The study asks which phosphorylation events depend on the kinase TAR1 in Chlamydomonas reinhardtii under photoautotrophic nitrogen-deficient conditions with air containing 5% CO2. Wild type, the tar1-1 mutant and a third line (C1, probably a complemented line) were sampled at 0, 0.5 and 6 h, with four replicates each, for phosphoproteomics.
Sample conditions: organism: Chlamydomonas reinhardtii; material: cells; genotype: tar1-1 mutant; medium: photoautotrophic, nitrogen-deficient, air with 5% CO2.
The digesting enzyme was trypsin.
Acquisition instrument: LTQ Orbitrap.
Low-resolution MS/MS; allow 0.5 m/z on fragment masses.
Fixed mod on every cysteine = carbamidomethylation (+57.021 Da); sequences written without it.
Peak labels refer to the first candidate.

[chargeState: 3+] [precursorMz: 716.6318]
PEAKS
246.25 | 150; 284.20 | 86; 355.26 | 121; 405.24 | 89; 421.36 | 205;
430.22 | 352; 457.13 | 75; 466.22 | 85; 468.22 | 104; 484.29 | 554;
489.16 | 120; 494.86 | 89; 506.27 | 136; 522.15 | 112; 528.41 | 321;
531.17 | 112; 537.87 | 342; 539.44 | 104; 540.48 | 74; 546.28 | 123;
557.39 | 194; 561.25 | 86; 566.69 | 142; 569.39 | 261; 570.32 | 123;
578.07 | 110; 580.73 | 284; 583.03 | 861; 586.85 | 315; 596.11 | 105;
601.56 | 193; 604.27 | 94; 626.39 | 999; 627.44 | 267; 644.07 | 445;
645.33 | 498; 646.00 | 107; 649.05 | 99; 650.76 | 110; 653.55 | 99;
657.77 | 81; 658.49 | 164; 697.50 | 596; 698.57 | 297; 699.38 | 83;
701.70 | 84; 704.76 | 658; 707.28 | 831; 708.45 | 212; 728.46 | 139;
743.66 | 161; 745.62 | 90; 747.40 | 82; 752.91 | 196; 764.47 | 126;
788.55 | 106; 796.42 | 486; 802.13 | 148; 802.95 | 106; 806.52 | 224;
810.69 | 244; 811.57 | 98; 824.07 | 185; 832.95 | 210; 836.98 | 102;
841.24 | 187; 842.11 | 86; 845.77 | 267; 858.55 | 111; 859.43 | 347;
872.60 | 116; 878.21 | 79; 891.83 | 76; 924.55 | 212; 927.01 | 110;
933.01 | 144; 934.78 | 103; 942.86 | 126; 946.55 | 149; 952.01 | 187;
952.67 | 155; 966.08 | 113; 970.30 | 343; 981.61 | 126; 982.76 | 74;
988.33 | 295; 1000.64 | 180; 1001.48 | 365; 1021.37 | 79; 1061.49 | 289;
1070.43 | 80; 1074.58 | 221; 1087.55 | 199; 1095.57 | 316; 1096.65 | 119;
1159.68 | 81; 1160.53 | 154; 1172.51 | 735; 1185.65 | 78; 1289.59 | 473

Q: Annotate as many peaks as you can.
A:
- y6, 644.07
- y8 +SQ, 859.43
- y8 2+, 430.22
- y9 +E, 988.33
- y9 2+, 494.86
- y10 +V, 1087.55
- y15 2+, 832.95
- y17 2+ +AE, 933.01
- b3 +SPV, 284.20
- b4 +A, 355.26
- b5 +E, 484.29
- b7 +PF, 728.46
- b10 +AM[Oxidation]D, 1061.49
- b10 2+, 531.17
- b11 +V, 1160.53
- b11 2+, 580.73
- b12 +E, 1289.59
- b12 2+, 645.33
- b14 2+ +SQ, 752.91
- b15 2+ +S, 796.42
- b18 2+ +S[Phospho]DG, 966.08
- b19 2+ +A, 1001.48
- y6-H3PO4, 546.28
- y10-NH3, 1070.43
- y12-H3PO4 2+, 626.39
- b5-H2O, 466.22
- b19-H3PO4 2+, 952.67

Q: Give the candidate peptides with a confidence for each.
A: SPVAEPFAM[Oxidation]DVESQSS[Phospho]DGAK (confidence 0.90) or SPVAEPFAM[Oxidation]DVESQS[Phospho]SDGAK (confidence 0.05)
Localization is not certain.

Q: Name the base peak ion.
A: You are looking at y12-H3PO4 2+ at m/z 626.39, which corresponds to the last 12 residues (MDVESQSSDGAK), charge 2+ after loss of phosphoric acid.